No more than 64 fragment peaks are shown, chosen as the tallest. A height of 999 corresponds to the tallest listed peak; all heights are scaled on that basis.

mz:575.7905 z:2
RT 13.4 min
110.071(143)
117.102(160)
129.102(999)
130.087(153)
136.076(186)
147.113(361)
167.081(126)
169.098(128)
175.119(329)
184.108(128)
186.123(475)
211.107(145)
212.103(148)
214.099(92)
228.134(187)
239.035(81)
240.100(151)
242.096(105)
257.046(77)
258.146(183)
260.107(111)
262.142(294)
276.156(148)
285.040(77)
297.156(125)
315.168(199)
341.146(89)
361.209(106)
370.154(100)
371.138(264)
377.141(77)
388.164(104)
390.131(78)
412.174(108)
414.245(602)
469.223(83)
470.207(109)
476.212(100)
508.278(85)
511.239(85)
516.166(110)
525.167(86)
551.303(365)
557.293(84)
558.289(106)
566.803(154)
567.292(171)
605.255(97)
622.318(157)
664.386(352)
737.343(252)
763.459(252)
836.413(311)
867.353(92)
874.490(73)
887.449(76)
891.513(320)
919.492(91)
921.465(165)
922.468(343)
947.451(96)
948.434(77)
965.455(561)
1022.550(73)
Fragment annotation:
- 129.10: y1-18
- 130.09: y1-17
- 147.11: y1
- 169.10: b2-17
- 186.12: b2
- 262.14: y2
- 297.16: b3-18
- 315.17: b3
- 361.21: y3
- 476.21: int. VDNF
- 508.28: y4
- 622.32: y5
- 737.34: y6
- 836.41: y7
- 947.45: y8-18
- 948.43: y8-17
- 965.46: y8
Candidates, best first:
1) GKEVDNFVDK	almost certain, 99%
Calculated mass: 1149.5666 Da | Precursor mass error: -0.1 ppm | Share of listed intensity explained: 38% | Bond coverage: 8 of 9 | From protein: Coatomer subunit delta (ARCN1, P53619) | Protein positions: 232-241 | Organism: Bos taurus
Further peaks fit a co-eluting peptide: QMQVLHPAAR (2+), giving y1 175.12, b2 260.11, b3 388.16, y4 414.25, y5 551.30, y6 664.39, y7 763.46, y8 891.51, y9 1022.55

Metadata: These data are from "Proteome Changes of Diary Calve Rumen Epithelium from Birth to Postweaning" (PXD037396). The sample under study is from Bos taurus. Experimental condition: strain: Holstein; material: rumen epithelium. Proteins were subjected to digestion with trypsin. These are HCD spectra acquired on Q Exactive HF.